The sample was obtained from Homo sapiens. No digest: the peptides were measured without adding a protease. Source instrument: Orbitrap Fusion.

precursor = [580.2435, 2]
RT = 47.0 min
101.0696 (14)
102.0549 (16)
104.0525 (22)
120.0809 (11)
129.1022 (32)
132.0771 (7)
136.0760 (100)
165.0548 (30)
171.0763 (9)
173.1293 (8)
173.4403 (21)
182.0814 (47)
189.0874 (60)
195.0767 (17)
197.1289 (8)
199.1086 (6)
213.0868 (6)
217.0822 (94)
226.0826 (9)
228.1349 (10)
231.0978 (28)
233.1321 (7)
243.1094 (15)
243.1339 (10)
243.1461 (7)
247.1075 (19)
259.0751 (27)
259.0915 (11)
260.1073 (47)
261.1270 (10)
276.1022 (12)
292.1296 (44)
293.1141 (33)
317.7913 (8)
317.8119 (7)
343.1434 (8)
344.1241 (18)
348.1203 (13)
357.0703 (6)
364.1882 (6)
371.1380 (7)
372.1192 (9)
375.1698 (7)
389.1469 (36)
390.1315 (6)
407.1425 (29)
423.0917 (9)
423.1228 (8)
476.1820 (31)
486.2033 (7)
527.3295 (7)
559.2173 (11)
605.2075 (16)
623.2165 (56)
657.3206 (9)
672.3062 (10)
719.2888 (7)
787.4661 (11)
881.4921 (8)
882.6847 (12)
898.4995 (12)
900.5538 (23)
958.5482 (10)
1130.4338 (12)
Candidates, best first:
- SEMQM(+15.99)INQY, probability 99%
Mods: oxidation on M5
Calculated mass: 1158.4685 Da
Bond coverage: 5 of 8
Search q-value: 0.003
Source protein: Semaphorin-3C (SEMA3C, Q99985)
Residues: 700-708
Measured neutral mass: 1158.472 Da
Residues the ladder does not order: S1-E2, I6-Q8
Ions assigned:
- Imm-Y, 136.08
- b2, 217.08
- a2, 189.09
- b5, 623.22
- y1, 182.08
- y2-H2O, 292.13
- int. EMQ, 389.15
- y2-NH3, 293.11
- b4, 476.18
- int. MQM(+15.99), 407.14
- Imm-M, 104.05
- Imm-E, 102.05
- b5-H2O, 605.21
- Imm-Q, 101.07
- b3, 348.12
- b5-CH4SO, 559.22
- b6-CH4SO, 672.31
- int. EMQ-H2O, 371.14
- int. M(+15.99)IN, 375.17